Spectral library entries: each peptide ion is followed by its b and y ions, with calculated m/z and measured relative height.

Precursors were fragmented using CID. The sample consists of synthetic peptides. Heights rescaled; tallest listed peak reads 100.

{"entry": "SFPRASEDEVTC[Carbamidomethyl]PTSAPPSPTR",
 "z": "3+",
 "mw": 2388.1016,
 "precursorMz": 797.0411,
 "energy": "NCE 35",
 "peakList": [[327.682, 11, "y(6)(2+)"], [373.219, 5, "y(3)"], [460.251, 2, "y(4)"], [505.767, 14, "y(10)(2+)"], [557.304, 5, "y(5)"], [559.299, 3, "b(5)"], [559.759, 2, "b(10)(2+)"], [585.782, 11, "y(11)(2+)"], [610.283, 5, "b(11)(2+)"], [636.306, 9, "y(12)(2+)"], [646.331, 1, "b(6)"], [654.357, 100, "y(6)"], [685.840, 1, "y(13)(2+)"], [690.298, 18, "b(12)(2+)"], [725.394, 11, "y(7)"], [738.825, 2, "b(13)(2+)"], [750.362, 1, "y(14)(2+)"], [775.373, 13, "b(7)"], [789.349, 9, "b(14)(2+)"], [812.426, 7, "y(8)"], [832.865, 10, "b(15)(2+)"], [868.383, 92, "b(16)(2+)"], [913.474, 3, "y(9)"], [916.910, 4, "b(17)(2+)"], [951.431, 1, "y(18)(2+)"], [965.436, 1, "b(18)(2+)"], [1008.952, 13, "b(19)(2+)"], [1010.527, 27, "y(10)"], [1019.443, 3, "b(9)"], [1078.008, 1, "y(20)(2+)"], [1108.002, 2, "b(21)(2+)"], [1118.511, 8, "b(10)"], [1170.557, 3, "y(11)"], [1219.559, 6, "b(11)"], [1271.605, 3, "y(12)"], [1379.590, 7, "b(12)"], [1735.759, 6, "b(16)"]]}

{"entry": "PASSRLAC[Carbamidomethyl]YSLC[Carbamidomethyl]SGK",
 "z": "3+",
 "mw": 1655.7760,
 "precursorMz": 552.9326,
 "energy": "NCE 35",
 "peakList": [[169.097, 2, "b(2)"], [226.102, 1, "y(4)(2+)"], [291.166, 1, "y(3)"], [342.195, 2, "b(7)(2+)"], [407.692, 2, "y(7)(2+)"], [422.211, 5, "b(8)(2+)"], [451.197, 4, "y(4)"], [487.707, 2, "y(8)(2+)"], [499.262, 3, "b(5)"], [503.742, 2, "b(9)(2+)"], [523.226, 4, "y(9)(2+)"], [547.258, 27, "b(10)(2+)"], [564.281, 4, "y(5)"], [612.346, 2, "b(6)"], [651.313, 9, "y(6)"], [657.818, 1, "y(11)(2+)"], [683.383, 3, "b(7)"], [701.334, 6, "y(12)(2+)"], [744.850, 100, "y(13)(2+)"], [755.842, 2, "b(14)(2+)"], [780.369, 53, "y(14)(2+)"], [814.376, 5, "y(7)"], [843.414, 2, "b(8)"], [974.407, 2, "y(8)"]]}

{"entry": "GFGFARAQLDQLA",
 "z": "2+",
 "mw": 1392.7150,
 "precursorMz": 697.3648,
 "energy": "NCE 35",
 "peakList": [[331.198, 3, "y(3)"], [446.225, 7, "y(4)"], [480.224, 3, "b(5)"], [532.270, 5, "b(10)(2+)"], [559.309, 9, "y(5)"], [566.809, 3, "y(10)(2+)"], [595.320, 7, "y(11)(2+)"], [596.299, 67, "b(11)(2+)"], [636.325, 13, "b(6)"], [652.841, 100, "b(12)(2+)"], [668.854, 1, "y(12)(2+)"], [687.367, 3, "y(6)"], [707.362, 5, "b(7)"], [758.404, 4, "y(7)"], [835.421, 25, "b(8)"], [914.505, 5, "y(8)"], [948.505, 33, "b(9)"], [985.543, 5, "y(9)"], [1063.532, 16, "b(10)"], [1189.632, 1, "y(11)"], [1191.591, 13, "b(11)"]]}

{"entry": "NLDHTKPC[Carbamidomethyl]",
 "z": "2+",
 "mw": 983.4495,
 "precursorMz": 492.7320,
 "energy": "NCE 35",
 "peakList": [[179.048, 21, "y(1)"], [228.134, 12, "b(2)"], [240.614, 6, "b(4)(2+)"], [253.126, 10, "y(4)(2+)"], [276.101, 100, "y(2)"], [343.161, 14, "b(3)"], [355.185, 18, "b(6)(2+)"], [379.169, 58, "y(6)(2+)"], [404.196, 22, "y(3)"], [435.711, 44, "y(7)(2+)"], [480.220, 63, "b(4)"], [505.244, 47, "y(4)"], [581.268, 16, "b(5)"], [642.303, 62, "y(5)"], [709.363, 56, "b(6)"], [757.330, 36, "y(6)"]]}

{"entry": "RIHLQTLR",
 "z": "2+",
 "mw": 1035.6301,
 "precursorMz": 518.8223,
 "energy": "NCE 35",
 "peakList": [[175.119, 66, "y(1)"], [259.158, 2, "y(4)(2+)"], [260.671, 32, "b(4)(2+)"], [270.192, 7, "b(2)"], [288.203, 10, "y(2)"], [315.700, 2, "y(5)(2+)"], [324.701, 23, "b(5)(2+)"], [375.224, 26, "b(6)(2+)"], [384.230, 34, "y(6)(2+)"], [389.251, 19, "y(3)"], [407.251, 26, "b(3)"], [431.767, 18, "b(7)(2+)"], [440.772, 17, "y(7)(2+)"], [520.335, 2, "b(4)"], [630.393, 34, "y(5)"], [648.394, 41, "b(5)"], [749.442, 27, "b(6)"], [767.452, 66, "y(6)"], [862.526, 100, "b(7)"], [880.536, 81, "y(7)"]]}

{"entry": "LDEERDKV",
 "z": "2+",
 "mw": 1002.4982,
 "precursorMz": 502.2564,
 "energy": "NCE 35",
 "peakList": [[229.118, 20, "b(2)"], [246.181, 13, "y(2)"], [259.158, 1, "y(4)(2+)"], [323.680, 3, "y(5)(2+)"], [358.161, 5, "b(3)"], [361.208, 2, "y(3)"], [379.669, 33, "b(6)(2+)"], [388.201, 70, "y(6)(2+)"], [443.717, 100, "b(7)(2+)"], [445.714, 24, "y(7)(2+)"], [487.203, 5, "b(4)"], [517.309, 8, "y(4)"], [643.305, 3, "b(5)"], [646.352, 12, "y(5)"], [758.332, 24, "b(6)"], [775.394, 20, "y(6)"], [886.427, 6, "b(7)"], [890.421, 5, "y(7)"]]}

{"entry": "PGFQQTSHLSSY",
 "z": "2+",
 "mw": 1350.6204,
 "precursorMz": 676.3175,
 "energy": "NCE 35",
 "peakList": [[269.113, 12, "y(2)"], [302.150, 12, "b(3)"], [347.164, 2, "y(6)(2+)"], [356.145, 12, "y(3)"], [430.208, 12, "b(4)"], [442.206, 41, "b(8)(2+)"], [461.717, 5, "y(8)(2+)"], [469.229, 12, "y(4)"], [498.749, 51, "b(9)(2+)"], [525.746, 7, "y(9)(2+)"], [542.265, 100, "b(10)(2+)"], [558.267, 17, "b(5)"], [585.781, 65, "b(11)(2+)"], [599.280, 41, "y(10)(2+)"], [606.288, 35, "y(5)"], [627.791, 41, "y(11)(2+)"], [659.315, 100, "b(6)"], [693.320, 25, "y(6)"], [746.347, 27, "b(7)"], [794.368, 34, "y(7)"], [883.406, 66, "b(8)"], [922.427, 12, "y(8)"], [996.490, 41, "b(9)"], [1050.485, 6, "y(9)"], [1083.522, 15, "b(10)"], [1170.554, 3, "b(11)"], [1197.553, 4, "y(10)"], [1254.575, 5, "y(11)"]]}

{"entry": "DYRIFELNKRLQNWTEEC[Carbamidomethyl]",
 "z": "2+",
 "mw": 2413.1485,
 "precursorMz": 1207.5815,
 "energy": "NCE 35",
 "peakList": [[788.933, 2, "b(12)(2+)"], [824.394, 4, "b(6)"], [845.955, 1, "b(13)(2+)"], [937.478, 1, "b(7)"], [1051.521, 2, "b(8)"], [1054.040, 8, "b(16)(2+)"], [1068.536, 2, "y(16)(2+)"], [1118.561, 15, "b(17)(2+)"], [1150.068, 100, "y(17)(2+)"], [1179.616, 2, "b(9)"], [1235.547, 1, "y(9)"], [1363.642, 1, "y(10)"], [1590.769, 4, "y(12)"]]}

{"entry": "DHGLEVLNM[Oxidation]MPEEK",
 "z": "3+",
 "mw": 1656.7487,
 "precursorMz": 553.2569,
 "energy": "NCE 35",
 "peakList": [[251.629, 4, "y(4)(2+)"], [253.093, 3, "b(2)"], [276.155, 5, "y(2)"], [317.149, 7, "y(5)(2+)"], [326.158, 3, "b(6)(2+)"], [382.701, 27, "b(7)(2+)"], [390.667, 7, "y(6)(2+)"], [405.198, 3, "y(3)"], [423.199, 3, "b(4)"], [439.722, 14, "b(8)(2+)"], [447.688, 57, "y(7)(2+)"], [502.251, 63, "y(4)"], [504.230, 27, "y(8)(2+)"], [513.240, 100, "b(9)(2+)"], [578.760, 19, "b(10)(2+)"], [618.286, 2, "y(10)(2+)"], [627.286, 2, "b(11)(2+)"], [633.291, 48, "y(5)"], [651.310, 51, "b(6)"], [691.808, 11, "b(12)(2+)"], [703.339, 2, "y(12)(2+)"], [756.329, 23, "b(13)(2+)"], [764.394, 30, "b(7)"], [771.868, 1, "y(13)(2+)"], [780.327, 21, "y(6)"], [878.437, 8, "b(8)"], [894.370, 32, "y(7)"], [1007.454, 3, "y(8)"], [1025.472, 5, "b(9)"], [1156.513, 2, "b(10)"]]}

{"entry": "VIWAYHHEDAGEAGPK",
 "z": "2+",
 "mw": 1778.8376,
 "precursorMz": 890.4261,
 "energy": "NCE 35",
 "peakList": [[301.187, 10, "y(3)"], [372.224, 21, "y(4)"], [399.239, 9, "b(3)"], [470.276, 18, "b(4)"], [501.267, 3, "y(5)"], [505.731, 4, "y(10)(2+)"], [558.288, 12, "y(6)"], [574.260, 15, "y(11)(2+)"], [576.267, 2, "b(9)(2+)"], [611.786, 2, "b(10)(2+)"], [629.325, 58, "y(7)"], [633.340, 10, "b(5)"], [640.296, 1, "b(11)(2+)"], [655.792, 15, "y(12)(2+)"], [691.310, 26, "y(13)(2+)"], [704.818, 2, "b(12)(2+)"], [740.336, 4, "b(13)(2+)"], [744.352, 23, "y(8)"], [768.847, 3, "b(14)(2+)"], [770.398, 38, "b(6)"], [784.350, 98, "y(14)(2+)"], [817.373, 4, "b(15)(2+)"], [840.892, 10, "y(15)(2+)"], [873.395, 56, "y(9)"], [907.457, 14, "b(7)"], [1010.454, 100, "y(10)"], [1036.500, 13, "b(8)"], [1147.513, 67, "y(11)"], [1151.527, 45, "b(9)"], [1222.564, 8, "b(10)"], [1279.585, 3, "b(11)"], [1310.576, 29, "y(12)"], [1381.613, 9, "y(13)"], [1408.628, 18, "b(12)"], [1479.665, 10, "b(13)"], [1536.687, 8, "b(14)"], [1567.692, 4, "y(14)"]]}

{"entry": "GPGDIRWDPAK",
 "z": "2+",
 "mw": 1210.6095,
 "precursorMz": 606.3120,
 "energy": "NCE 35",
 "peakList": [[218.150, 3, "y(2)"], [315.203, 46, "y(3)"], [327.130, 4, "b(4)"], [443.251, 6, "y(7)(2+)"], [500.764, 1, "y(8)(2+)"], [533.259, 4, "b(10)(2+)"], [577.801, 9, "y(10)(2+)"], [596.315, 3, "b(6)"], [772.410, 2, "y(6)"], [782.394, 1, "b(7)"], [885.494, 8, "y(7)"], [897.421, 100, "b(8)"], [1065.511, 9, "b(10)"]]}

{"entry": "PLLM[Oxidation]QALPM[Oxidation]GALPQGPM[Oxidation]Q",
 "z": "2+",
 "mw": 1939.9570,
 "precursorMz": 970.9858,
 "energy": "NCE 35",
 "peakList": [[391.165, 2, "y(3)"], [448.186, 6, "y(4)"], [471.264, 2, "b(4)"], [599.322, 1, "b(5)"], [670.359, 4, "b(6)"], [673.297, 95, "y(6)"], [783.443, 55, "b(7)"], [786.381, 20, "y(7)"], [857.419, 38, "y(8)"], [880.496, 1, "b(8)"], [914.440, 4, "y(9)"], [1027.531, 3, "b(9)"], [1084.553, 13, "b(10)"], [1155.590, 21, "b(11)"], [1158.528, 71, "y(11)"], [1268.674, 100, "b(12)"], [1271.612, 5, "y(12)"], [1493.786, 8, "b(14)"], [1550.807, 2, "b(15)"]]}

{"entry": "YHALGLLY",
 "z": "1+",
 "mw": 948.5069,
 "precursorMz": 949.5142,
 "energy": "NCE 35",
 "peakList": [[301.130, 3, "b(2)"], [372.167, 7, "b(3)"], [485.251, 5, "b(4)"], [542.272, 7, "b(5)"], [578.355, 2, "y(5)"], [649.392, 5, "y(6)"], [655.356, 53, "b(6)"], [768.440, 100, "b(7)"], [786.451, 2, "y(7)"]]}